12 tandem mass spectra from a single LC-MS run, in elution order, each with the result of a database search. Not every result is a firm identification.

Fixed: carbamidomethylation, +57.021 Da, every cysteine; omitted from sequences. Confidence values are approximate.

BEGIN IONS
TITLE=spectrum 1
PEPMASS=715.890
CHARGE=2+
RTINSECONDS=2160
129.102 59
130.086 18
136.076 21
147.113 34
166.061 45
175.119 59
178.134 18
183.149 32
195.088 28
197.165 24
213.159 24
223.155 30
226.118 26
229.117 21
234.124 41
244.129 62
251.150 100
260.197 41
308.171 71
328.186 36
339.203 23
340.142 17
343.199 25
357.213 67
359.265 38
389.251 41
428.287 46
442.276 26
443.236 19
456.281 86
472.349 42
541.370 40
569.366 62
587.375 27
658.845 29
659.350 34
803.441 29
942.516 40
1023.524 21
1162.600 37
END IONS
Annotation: immonium Y (136.076); y1 (175.119); a2 (223.155); b2 (251.150); b3 (308.171); y4 (442.276); y11^2+ (658.845); y11^2+ isotope (659.350); y8-NH3 (942.516); y10-NH3 (1162.600)
Best candidate: LHGYPYTRPIGR isolated at M+1 90%
Intensity explained: 29% | Protein: Probable glycine dehydrogenase (decarboxylating) subunit 2 (gcvPB, P62031) | Observed mass: 1429.765 Da (M+1 peak)

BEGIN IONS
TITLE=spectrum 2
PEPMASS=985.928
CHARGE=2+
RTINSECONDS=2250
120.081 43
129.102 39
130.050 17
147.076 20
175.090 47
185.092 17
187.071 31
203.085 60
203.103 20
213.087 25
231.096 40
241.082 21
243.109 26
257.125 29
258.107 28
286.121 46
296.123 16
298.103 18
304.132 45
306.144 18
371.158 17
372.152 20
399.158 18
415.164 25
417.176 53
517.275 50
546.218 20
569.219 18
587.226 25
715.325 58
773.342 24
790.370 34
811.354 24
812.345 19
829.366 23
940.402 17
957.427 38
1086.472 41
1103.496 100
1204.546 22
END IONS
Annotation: immonium F (120.081); y1-NH3 (130.050); y1 (147.076); a2 (175.090); PS internal (185.092); EG internal (187.071); b2 (203.085); TE-CO internal (203.103); TE-H2O internal (213.087); TE internal (231.096); NQ internal (243.109); y2-H2O (257.125); y2-NH3 (258.107); b3-H2O (286.121); b3 (304.132); GFT internal (306.144); PSEG internal (371.158); y3-NH3 (372.152); b4-H2O (415.164); y4 (517.275); y7-NH3 (773.342); y7 (790.370); y10-NH3 (1086.472); y10 (1103.496); y11 (1204.546)
Best candidate: MATEEGFTPSEGSEKNQQ isolated at M+1 90%
Intensity explained: 68% | Protein: Flagellar filament outer layer protein (flaA, Q73M00) | Observed mass: 1969.841 Da (M+1 peak)

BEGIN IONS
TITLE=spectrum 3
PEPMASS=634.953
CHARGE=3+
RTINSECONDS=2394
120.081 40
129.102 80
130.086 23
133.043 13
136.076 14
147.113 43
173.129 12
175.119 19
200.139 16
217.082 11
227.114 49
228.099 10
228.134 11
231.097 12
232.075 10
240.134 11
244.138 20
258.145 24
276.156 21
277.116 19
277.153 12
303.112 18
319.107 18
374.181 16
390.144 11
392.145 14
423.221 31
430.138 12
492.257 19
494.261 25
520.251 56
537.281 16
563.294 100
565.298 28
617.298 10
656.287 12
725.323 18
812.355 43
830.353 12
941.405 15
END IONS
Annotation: immonium F (120.081); y1-H2O (129.102); y1-NH3 (130.086); immonium C(cam) (133.043); y1 (147.113); a2 (231.097); y2-H2O (258.145); y2 (276.156); CAA internal (303.112); SCA internal (319.107); SCAA internal (390.144); y3 (423.221); y4 (494.261); y5 (565.298); b6-H2O (656.287); y6 (725.323); y7 (812.355); b8-H2O (830.353); y8 (941.405)
Best candidate: EEAKTDSSLESCAAFEK isolated at M+1 99%
Intensity explained: 52% | Protein: Methyl-accepting chemotaxis protein (TDE_2549, Q73JZ0) | Observed mass: 1901.837 Da (M+1 peak)

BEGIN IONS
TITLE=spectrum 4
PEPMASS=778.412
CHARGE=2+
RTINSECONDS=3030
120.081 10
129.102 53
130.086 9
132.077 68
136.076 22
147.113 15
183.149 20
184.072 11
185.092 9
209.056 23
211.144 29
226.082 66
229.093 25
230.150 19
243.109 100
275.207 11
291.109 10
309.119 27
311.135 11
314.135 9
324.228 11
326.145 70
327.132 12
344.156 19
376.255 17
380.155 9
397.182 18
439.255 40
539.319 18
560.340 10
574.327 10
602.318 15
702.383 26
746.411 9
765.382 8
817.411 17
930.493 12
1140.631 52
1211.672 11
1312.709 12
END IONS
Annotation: y1-H2O (129.102); y1-NH3 (130.086); immonium Y (136.076); y1 (147.113); PL-CO internal (183.149); PL internal (211.144); b2-NH3 (226.082); TK internal (230.150); b2 (243.109); y2 (275.207); PLI internal (324.228); b3-H2O (326.145); b3-NH3 (327.132); b3 (344.156); y3 (376.255); b4-H2O (397.182); PLID internal (439.255); y4 (539.319); PLIDY internal (602.318); y5 (702.383); PLIDYY internal (765.382); y6 (817.411); y7 (930.493); y9 (1140.631); y10 (1211.672); y11 (1312.709)
Best candidate: NQTAPLIDYYTKK isolated at M+1 99%
Intensity explained: 75% | Protein: Adenylate kinase (adk, Q73NP0) | Observed mass: 1554.809 Da (M+1 peak)

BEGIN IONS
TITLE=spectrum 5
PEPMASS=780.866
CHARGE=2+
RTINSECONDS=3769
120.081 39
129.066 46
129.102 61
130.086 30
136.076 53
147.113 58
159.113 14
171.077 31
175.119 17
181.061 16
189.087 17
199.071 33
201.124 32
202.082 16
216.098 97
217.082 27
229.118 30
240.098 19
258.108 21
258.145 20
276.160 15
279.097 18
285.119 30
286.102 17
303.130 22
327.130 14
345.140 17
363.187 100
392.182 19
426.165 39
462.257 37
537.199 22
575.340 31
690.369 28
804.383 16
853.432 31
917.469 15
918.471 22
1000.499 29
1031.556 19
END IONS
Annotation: immonium F (120.081); y1-H2O (129.102); y1-NH3 (130.086); immonium Y (136.076); y1 (147.113); SE-CO internal (189.087); b2-NH3 (199.071); DL-CO internal (201.124); NS internal (202.082); b2 (216.098); SE internal (217.082); DL internal (229.118); EQ-H2O internal (240.098); EQ internal (258.108); y2-H2O (258.145); YD internal (279.097); b3-H2O (285.119); b3-NH3 (286.102); b3 (303.130); SEQ-H2O internal (327.130); SEQ internal (345.140); y3 (363.187); YDL internal (392.182); FYD internal (426.165); y4 (462.257); y5 (575.340); y6 (690.369); y7 (853.432); y8 (1000.499)
Best candidate: TNSEQFYDLVSEK isolated at M+1 99%
Intensity explained: 81% | Protein: Adenosine/AMP deaminase family protein (TDE_0188, Q73RA3) | Observed mass: 1559.717 Da (M+1 peak)

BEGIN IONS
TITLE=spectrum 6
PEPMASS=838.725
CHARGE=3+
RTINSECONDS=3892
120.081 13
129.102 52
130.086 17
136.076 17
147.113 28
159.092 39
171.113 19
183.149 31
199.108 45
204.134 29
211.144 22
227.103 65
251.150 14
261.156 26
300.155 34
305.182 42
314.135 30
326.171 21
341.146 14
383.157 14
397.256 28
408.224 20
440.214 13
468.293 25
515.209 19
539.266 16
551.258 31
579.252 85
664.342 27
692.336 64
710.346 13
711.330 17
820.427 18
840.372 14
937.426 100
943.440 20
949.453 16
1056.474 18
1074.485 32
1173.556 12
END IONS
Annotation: y1-H2O (129.102); y1-NH3 (130.086); immonium Y (136.076); y1 (147.113); immonium W (159.092); a2 (183.149); y2 (204.134); b2 (211.144); y3 (305.182); PES internal (314.135); PLD internal (326.171); PEN internal (341.146); NPLD internal (440.214); PESSN internal (515.209); y6 (711.330); b8-H2O (820.427); y7 (840.372); y8 (937.426); y16^2+ (943.440); y9-H2O (1056.474); y9 (1074.485); y10 (1173.556)
Best candidate: IPESSNPLDNSWVHPENYETGK isolated at M+1 90%
Intensity explained: 52% | Protein: Tex protein, putative (TDE_1012, Q73NY8) | Observed mass: 2513.153 Da (M+1 peak)

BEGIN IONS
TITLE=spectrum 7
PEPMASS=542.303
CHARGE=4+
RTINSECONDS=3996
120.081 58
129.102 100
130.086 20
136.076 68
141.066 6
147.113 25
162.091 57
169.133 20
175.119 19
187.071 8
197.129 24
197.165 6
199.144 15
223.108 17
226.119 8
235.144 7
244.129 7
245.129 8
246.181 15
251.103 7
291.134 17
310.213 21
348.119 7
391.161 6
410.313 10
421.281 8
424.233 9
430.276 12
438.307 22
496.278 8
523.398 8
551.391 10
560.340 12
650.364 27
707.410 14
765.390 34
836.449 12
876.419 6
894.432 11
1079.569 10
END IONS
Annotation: immonium F (120.081); y1-H2O (129.102); y1-NH3 (130.086); immonium Y (136.076); y1 (147.113); y2 (246.181); IPV internal (310.213); a4 (410.313); b4-NH3 (421.281); b4 (438.307); PVIAD internal (496.278); a5 (523.398); b5 (551.391); y6 (560.340); y7 (707.410); y8 (836.449); y10 (1079.569)
Best candidate: KIPVIADSYVDKEFGTGVVK isolated at M+1 90%
Intensity explained: 55% | Protein: Valine--tRNA ligase (valS, Q73MZ2) | Observed mass: 2165.183 Da (M+1 peak)

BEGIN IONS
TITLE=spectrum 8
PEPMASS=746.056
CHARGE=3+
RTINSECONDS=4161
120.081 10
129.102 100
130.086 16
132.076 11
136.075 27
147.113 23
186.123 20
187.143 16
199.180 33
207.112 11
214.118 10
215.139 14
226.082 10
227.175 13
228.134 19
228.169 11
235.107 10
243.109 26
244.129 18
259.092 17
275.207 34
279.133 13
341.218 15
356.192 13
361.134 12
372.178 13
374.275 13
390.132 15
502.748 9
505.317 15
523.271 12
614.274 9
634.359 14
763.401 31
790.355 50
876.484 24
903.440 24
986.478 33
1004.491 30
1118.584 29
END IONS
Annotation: y1-H2O (129.102); y1-NH3 (130.086); y1 (147.113); LT-CO internal (187.143); LT internal (215.139); IN internal (228.134); VK internal (228.169); NQ internal (243.109); b2 (244.129); EE internal (259.092); y2 (275.207); INQ internal (356.192); TGSD internal (361.134); IEE internal (372.178); y3 (374.275); EEM internal (390.132); b10^2+ (502.748); y4 (505.317); y5 (634.359); y6 (763.401); b8 (790.355); y7 (876.484); b9 (903.440); b10-H2O (986.478); b10 (1004.491); y9 (1118.584)
Best candidate: KDSVTGSDLTINQIEEMVKK isolated at M+1 99%
Intensity explained: 75% | Protein: Thioredoxin (trxA, Q73PQ3) | Observed mass: 2235.146 Da (M+1 peak)

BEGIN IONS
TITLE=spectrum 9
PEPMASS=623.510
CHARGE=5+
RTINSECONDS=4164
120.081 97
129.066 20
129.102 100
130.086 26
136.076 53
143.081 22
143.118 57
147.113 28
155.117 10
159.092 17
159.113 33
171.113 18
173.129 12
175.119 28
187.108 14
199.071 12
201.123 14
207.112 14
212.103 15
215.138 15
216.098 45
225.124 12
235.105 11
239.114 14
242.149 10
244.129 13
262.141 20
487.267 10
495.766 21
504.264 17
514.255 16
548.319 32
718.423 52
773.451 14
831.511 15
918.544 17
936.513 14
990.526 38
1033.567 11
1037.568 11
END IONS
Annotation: immonium F (120.081); y1-H2O (129.102); y1-NH3 (130.086); immonium Y (136.076); y1 (147.113); b2-NH3 (199.071); b2 (216.098); y2-H2O (244.129); y2 (262.141); PNFK internal (487.267); y8^2+ (495.766); y4 (504.264); y8 (990.526)
Best candidate: TNFSVGIEDDVTHTSIKYDPNFKLEDK isolated at M+1 60%
Observed mass: 3112.514 Da (M+1 peak)

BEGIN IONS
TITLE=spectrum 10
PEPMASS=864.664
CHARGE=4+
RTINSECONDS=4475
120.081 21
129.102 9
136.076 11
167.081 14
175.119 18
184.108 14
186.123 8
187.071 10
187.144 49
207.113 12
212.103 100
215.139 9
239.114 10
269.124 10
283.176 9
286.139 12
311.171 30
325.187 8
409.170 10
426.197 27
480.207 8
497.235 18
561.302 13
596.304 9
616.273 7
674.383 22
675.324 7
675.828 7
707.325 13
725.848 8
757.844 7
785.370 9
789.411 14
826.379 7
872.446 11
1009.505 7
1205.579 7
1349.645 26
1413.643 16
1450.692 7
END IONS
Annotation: immonium F (120.081); immonium Y (136.076); y1 (175.119); a2 (187.144); b2 (215.139); GPN internal (269.124); VDA internal (286.139); PNV internal (311.171); LPN internal (325.187); PNVD internal (426.197); PNVDA internal (497.235); y5 (561.302); PNVDAV internal (596.304); y6 (674.383); y12-CH4SO^2+ (675.324); y12-CH4SO^2+ isotope (675.828); y12^2+ (707.325); y13-CH4SO^2+ (725.848); y13^2+ (757.844); y7 (789.411); y14^2+ (826.379); y8-CH4SO (872.446); y9-CH4SO (1009.505); y12-CH4SO (1349.645); y12 (1413.643); y13-CH4SO (1450.692)
Best candidate: TLPNVDAVSFGPNLYDVHTPNEHM[+15.9949]DIASVER isolated at M+2 65% or TLPN[+0.9840]VDAVSFGPNLYDVHTPNEHM[+15.9949]DIASVER isolated at M+1 15% or TLPNVDAVSFGPN[+0.9840]LYDVHTPNEHM[+15.9949]DIASVER isolated at M+1 5%
Protein: Cytosol non-specific dipeptidase (TDE_2228, Q73KJ0) | Observed mass: 3454.627 Da (M+2 peak)

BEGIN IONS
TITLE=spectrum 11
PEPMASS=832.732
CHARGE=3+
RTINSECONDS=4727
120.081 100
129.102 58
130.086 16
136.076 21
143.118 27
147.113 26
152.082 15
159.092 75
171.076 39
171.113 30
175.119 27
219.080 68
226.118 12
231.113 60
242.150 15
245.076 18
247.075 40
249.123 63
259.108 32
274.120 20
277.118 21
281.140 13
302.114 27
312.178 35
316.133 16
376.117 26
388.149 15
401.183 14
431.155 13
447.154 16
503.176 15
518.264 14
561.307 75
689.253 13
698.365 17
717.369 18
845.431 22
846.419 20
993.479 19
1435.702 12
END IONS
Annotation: immonium F (120.081); y1-H2O (129.102); y1-NH3 (130.086); VA-CO internal (143.118); y1 (147.113); immonium W (159.092); VA internal (171.113); SM internal (219.080); ED internal (245.076); a2 (249.123); b2-H2O (259.108); DW-CO internal (274.120); b2 (277.118); DW internal (302.114); PSM internal (316.133); b3-H2O (388.149); DWV internal (401.183); EDW internal (431.155); b4-H2O (503.176); y5 (561.307); b5-H2O (689.253); y6 (698.365); y7 (845.431)
Best candidate: EFEDWVAVFGEQNVFHPSMVK isolated at M+1 90%
Intensity explained: 66% | Protein: V-type ATPase, D subunit (atpD, Q73M30) | Observed mass: 2495.174 Da (M+1 peak)

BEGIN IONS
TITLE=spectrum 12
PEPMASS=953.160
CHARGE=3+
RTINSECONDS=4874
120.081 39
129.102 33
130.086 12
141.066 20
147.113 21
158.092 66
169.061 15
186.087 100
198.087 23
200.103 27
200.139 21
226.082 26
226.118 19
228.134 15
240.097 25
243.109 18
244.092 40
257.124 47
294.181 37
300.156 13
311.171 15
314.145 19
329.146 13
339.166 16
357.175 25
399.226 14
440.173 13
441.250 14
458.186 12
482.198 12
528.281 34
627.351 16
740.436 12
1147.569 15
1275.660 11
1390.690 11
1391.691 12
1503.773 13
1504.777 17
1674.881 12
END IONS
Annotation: immonium F (120.081); y1-H2O (129.102); y1-NH3 (130.086); y1 (147.113); a2 (158.092); b2-NH3 (169.061); b2 (186.087); AQ internal (200.103); NI-CO internal (200.139); EN-H2O internal (226.082); NI internal (228.134); b3-NH3 (240.097); QN internal (243.109); EN internal (244.092); b3 (257.124); y2 (294.181); DIA internal (300.156); AQN internal (314.145); NVD internal (329.146); NIE-H2O internal (339.166); NIE internal (357.175); VDIA internal (399.226); y3 (441.250); ENVD internal (458.186); b5-NH3 (482.198); y4 (528.281); y5 (627.351); y6 (740.436); y9 (1147.569); y10 (1275.660); y11 (1390.690); y11 isotope (1391.691); y12 (1503.773); y12 isotope (1504.777)
Best candidate: NAAQNIENVDIAVLDKYEDIVSFFK isolated at M+2 95%
Intensity explained: 89% | Protein: Cyclic nucleotide-binding protein (TDE_0102, Q73RI6) | Observed mass: 2856.458 Da (M+2 peak)

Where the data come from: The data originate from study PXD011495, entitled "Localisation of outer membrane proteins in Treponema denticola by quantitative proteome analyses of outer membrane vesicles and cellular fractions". The specimen is from Treponema denticola ATCC 35405. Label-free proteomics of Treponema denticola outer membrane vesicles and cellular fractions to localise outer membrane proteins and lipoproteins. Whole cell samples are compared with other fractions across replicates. The sample: strain: ATCC 35405. Protein cleavage by trypsin. Instrument = Q Exactive.